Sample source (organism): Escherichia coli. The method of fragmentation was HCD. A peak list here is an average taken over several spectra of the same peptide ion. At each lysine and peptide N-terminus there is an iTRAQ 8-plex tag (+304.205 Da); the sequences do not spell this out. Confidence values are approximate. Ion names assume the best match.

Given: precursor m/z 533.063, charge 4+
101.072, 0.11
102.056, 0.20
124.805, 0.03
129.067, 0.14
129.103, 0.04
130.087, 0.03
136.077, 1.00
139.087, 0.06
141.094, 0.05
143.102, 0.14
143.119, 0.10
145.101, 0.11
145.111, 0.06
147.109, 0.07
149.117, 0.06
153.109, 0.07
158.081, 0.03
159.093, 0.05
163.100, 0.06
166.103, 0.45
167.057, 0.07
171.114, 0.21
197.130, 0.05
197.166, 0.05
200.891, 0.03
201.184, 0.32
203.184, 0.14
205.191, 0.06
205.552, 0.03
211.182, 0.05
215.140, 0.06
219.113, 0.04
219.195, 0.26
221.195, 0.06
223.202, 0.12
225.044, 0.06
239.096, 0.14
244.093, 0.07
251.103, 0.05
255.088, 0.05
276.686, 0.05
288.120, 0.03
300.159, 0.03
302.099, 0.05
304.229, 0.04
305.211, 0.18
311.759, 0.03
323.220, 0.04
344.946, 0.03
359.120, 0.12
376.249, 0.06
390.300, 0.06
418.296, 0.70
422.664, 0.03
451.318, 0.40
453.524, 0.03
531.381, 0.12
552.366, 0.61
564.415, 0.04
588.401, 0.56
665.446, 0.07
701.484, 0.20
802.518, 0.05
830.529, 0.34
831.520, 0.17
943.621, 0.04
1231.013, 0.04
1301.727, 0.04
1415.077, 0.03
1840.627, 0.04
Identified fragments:
* 136.077 = imm. Y
* 418.296 = b1
* 552.366 = y2
* 588.401 = b3
* 451.318 = y1
* 830.529 = b5
* 171.114 = int LG
* 102.056 = imm. E
* 701.484 = b4
* 305.211 = tag ion
* 831.520 = b5 isotope
* 129.067 = int GA
* 531.381 = b2
* 359.120 = int GADD
* 101.072 = int GA-CO
* 143.119 = int LG-CO
* 244.093 = int GAD
* 665.446 = y3
* 390.300 = a1
* 215.140 = int IT
* 197.130 = int IT-H2O
* 276.686 = y2++
* 302.099 = int ADD
* 1301.727 = b10
* 943.621 = b6
* 300.159 = int GLE
Sequence: ILGLEIGADDYITK [very strong, 99%]
Modifications: only the fixed ones
Calculated monoisotopic mass: 2128.2241 Da
Explained intensity: 63%
Bonds covered: 10 of 13
Residues whose order the peaks leave open: G7-D10